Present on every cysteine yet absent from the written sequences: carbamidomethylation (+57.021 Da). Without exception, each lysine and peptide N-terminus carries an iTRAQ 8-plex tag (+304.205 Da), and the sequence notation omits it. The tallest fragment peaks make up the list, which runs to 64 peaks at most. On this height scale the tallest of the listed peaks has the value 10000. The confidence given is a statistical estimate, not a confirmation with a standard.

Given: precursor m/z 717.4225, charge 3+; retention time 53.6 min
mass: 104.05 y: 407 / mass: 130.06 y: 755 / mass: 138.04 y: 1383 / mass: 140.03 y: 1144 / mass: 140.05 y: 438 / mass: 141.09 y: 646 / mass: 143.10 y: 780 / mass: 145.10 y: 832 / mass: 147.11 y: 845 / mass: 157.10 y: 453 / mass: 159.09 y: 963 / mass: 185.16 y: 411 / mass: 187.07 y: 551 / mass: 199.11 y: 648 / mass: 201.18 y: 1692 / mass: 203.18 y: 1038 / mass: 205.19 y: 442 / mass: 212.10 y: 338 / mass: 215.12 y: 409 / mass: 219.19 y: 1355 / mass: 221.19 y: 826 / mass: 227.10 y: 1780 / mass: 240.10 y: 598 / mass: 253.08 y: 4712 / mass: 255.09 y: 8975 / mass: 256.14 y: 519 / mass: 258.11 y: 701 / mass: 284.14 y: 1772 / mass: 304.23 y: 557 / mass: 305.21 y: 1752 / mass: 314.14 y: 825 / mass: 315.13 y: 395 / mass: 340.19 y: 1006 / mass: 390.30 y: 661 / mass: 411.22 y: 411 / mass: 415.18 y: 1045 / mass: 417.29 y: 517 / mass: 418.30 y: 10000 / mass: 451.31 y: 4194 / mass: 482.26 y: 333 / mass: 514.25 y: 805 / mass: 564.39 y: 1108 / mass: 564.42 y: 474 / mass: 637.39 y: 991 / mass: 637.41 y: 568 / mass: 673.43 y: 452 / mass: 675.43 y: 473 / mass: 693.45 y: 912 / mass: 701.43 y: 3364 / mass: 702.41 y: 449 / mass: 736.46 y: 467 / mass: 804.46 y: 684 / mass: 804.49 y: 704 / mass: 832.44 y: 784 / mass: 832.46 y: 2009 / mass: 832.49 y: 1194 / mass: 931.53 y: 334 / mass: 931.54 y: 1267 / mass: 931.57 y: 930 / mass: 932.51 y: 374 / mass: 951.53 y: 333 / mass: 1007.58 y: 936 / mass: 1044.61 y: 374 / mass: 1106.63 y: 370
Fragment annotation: 104.05 [imm(M)], 159.09 [imm(W)], 305.21 [intact tag], 390.30 [a1], 415.18 [int(PWM)], 418.30 [b1], 451.31 [y1], 514.25 [int(PWMV)], 564.39 [y2], 673.43 [a3], 675.43 [y3-H2O], 693.45 [y3], 701.43 [b3], 804.49 [y4-NH3], 832.46 [b4], 931.54 [b5], 1007.58 [y6], 1044.61 [b6], 1106.63 [y7]
Proposed sequence: IPWMVIVGEQEIK
ID confidence: 99%
PTMs: only the fixed ones | Formula: C86[13C]14H164N22[15N]2O25S | Error: +1.2 ppm | Explained intensity: 41% | Bonds covered: 9 of 12 | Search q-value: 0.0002 | Residues whose order the peaks leave open: P2-W3, G8-Q10

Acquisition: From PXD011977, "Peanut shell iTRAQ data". Sample organism: Arachis hypogaea. Proteomic identification and quantitation of peanut shells under different treatment conditions. Samples were iTRAQ-labelled, pooled into two multiplexed sets, and each set was separated into high-pH reversed-phase fractions analysed by LC-MS/MS. Recorded for this sample: run type: fraction series; material: shell; extract: high-pH reversed-phase peptide fraction; itraq channels: mixed treatment conditions. enzyme=trypsin. Tandem mass spectra were obtained on TripleTOF 5600.